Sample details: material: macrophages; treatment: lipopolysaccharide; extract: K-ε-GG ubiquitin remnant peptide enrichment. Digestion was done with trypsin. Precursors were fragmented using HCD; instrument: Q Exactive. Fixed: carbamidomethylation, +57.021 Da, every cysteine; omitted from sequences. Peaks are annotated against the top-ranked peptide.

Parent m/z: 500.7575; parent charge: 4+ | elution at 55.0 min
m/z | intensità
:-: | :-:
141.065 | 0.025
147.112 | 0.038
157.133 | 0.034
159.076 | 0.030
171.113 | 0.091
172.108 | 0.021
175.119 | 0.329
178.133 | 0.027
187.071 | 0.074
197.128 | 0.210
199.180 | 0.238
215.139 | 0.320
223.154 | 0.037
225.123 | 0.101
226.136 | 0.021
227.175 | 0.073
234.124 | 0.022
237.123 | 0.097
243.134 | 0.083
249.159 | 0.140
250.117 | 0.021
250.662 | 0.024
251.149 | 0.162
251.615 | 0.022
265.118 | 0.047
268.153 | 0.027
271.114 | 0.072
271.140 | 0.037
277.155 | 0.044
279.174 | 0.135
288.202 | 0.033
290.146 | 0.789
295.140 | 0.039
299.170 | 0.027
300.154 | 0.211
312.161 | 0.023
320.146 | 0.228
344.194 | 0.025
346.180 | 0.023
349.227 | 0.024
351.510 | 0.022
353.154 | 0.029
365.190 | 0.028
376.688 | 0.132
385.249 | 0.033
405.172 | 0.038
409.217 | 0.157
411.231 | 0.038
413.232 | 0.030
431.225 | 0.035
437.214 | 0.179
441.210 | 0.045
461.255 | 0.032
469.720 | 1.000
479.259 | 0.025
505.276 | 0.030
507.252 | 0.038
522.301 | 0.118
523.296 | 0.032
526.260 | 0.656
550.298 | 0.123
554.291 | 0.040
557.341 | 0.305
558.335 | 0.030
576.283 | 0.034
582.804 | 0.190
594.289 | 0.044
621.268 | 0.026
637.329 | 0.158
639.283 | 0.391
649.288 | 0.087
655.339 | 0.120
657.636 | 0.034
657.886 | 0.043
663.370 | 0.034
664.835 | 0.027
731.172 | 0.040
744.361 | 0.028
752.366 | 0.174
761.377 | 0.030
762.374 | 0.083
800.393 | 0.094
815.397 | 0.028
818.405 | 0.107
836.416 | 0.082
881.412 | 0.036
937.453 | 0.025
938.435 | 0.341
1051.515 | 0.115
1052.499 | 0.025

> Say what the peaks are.
175.119 = y1, 290.146 = y2, 405.172 = y3, 251.615 = y4(2+), 639.283 = y5, 320.146 = y5(2+), 752.366 = y6, 376.688 = y6(2+), 881.412 = y7, 441.210 = y7(2+), 938.435 = y8, 469.720 = y8(2+), 1051.515 = y9, 526.260 = y9(2+), 582.804 = y10(2+), 243.134 = b2, 836.416 = b6, 621.268 = y5-H2O, 225.123 = b2-H2O, 554.291 = b4-H2O, 655.339 = b5-H2O, 818.405 = b6-H2O, 215.139 = a2, 159.076 = int GE-CO, 171.113 = int IG, 187.071 = int GE, 199.180 = int II-CO, 223.154 = int LH-CO, 227.175 = int II, 237.123 = int TY-CO, 249.159 = int YI-CO, 251.149 = int LH, 265.118 = int TY, 277.155 = int YI, 300.154 = int IGE, 344.194 = int K(+114.04)T, 431.225 = int SK(+114.04)T, 437.214 = int GELH, 507.252 = int K(+114.04)TY, 594.289 = int SK(+114.04)TY

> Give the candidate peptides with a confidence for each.
ELSK(+114.04)TYIIGELHPDDR (99%)

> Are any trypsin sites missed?
No site was missed.